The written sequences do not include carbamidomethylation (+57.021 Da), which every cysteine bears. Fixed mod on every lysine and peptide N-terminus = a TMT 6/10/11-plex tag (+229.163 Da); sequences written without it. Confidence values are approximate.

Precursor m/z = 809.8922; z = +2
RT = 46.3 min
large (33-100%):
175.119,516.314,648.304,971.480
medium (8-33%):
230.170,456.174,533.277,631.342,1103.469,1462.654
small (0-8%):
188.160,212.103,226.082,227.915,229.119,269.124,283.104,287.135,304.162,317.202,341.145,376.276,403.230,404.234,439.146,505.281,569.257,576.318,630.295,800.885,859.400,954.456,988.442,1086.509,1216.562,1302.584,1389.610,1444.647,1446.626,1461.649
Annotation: 175.119 y_1 +R, 304.162 y_2 +E, 403.230 y_3 +V, 516.314 y_4 +I, 631.342 y_5 +D, 971.480 y_8 +PNE, 1086.509 y_9 +D, 1302.584 y_11 +SE, 317.202 b_1 +S, 404.234 b_2 +S, 533.277 b_3 +E, 648.304 b_4 +D, 859.400 b_6 +PN, 988.442 b_7 +E, 1103.469 b_8 +D, 1216.562 b_9 +I, 287.135 y_2-NH3, 954.456 y_8-NH3, 630.295 b_4-H2O, 505.281 a_3, 800.885 precursor-H2O^2+, 212.103 internal PN, 229.119 internal DI, 341.145 internal PNE, 456.174 internal EDPN, 569.257 internal PNEDI, 230.170 cleaved tag
Proposed sequence: SSEDPNEDIVER (confidence 99%)
Calculated monoisotopic mass: 1617.7685 Da
Precursor mass error: +0.8 ppm
Matched intensity: 87%
Cleavages seen: 10 of 11
Measured neutral mass: 1617.770 Da
Residues the ladder does not order: P5-N6

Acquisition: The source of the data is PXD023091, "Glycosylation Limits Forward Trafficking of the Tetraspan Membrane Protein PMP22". Organism: Homo sapiens. The study asks how N-glycosylation and ER quality control factors limit plasma membrane trafficking of PMP22 and its Charcot-Marie-Tooth disease variants. Myc-tagged wild type, glycosylation-deficient N41Q and unstable L16P PMP22 were expressed in HEK293 cells and co-immunoprecipitated with anti-myc beads; interacting proteins were quantified by TMT 6-plex against mock (untagged) controls. Conditions of this sample: strain: HEK293; material: cell lysate; treatment: anti-myc co-immunoprecipitation (PMP22 bait); extract: anti-myc immunoprecipitate; method: TMT 6-plex, MudPIT LC-MS/MS. The protein sample was treated with trypsin for digestion. Fragment ions were generated by HCD.